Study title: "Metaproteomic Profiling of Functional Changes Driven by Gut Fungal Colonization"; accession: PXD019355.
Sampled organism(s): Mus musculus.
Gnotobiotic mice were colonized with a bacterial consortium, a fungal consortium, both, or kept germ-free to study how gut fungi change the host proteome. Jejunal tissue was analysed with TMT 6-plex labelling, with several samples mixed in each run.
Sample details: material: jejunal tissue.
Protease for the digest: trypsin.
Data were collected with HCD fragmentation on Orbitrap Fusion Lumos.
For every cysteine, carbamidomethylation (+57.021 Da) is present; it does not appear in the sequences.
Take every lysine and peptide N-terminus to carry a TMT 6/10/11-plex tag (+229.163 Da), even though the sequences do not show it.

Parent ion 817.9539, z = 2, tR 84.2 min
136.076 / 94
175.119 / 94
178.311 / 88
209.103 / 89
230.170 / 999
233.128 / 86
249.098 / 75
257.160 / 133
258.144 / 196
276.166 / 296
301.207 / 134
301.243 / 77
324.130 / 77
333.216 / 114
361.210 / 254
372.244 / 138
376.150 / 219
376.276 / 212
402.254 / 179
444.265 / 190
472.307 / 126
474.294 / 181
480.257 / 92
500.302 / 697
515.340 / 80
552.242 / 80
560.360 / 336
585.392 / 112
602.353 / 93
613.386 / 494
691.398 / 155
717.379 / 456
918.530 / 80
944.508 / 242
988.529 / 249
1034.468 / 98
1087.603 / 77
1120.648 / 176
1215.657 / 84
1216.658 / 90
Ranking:
- MLQDVQMPSK 0.99
Formula: C65[13C]8H125N15[15N]2O20S2
Theoretical neutral mass: 1633.8937 Da
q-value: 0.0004
Species: Mus musculus
Observed mass: 1633.893 Da
Ion assignments: 376.276 = y1, 560.360 = y3, 691.398 = y4, 918.530 = y6, 361.210 = b1, 474.294 = b2, 602.353 = b3, 717.379 = b4, 944.508 = b6, 333.216 = a1, 230.170 = whole tag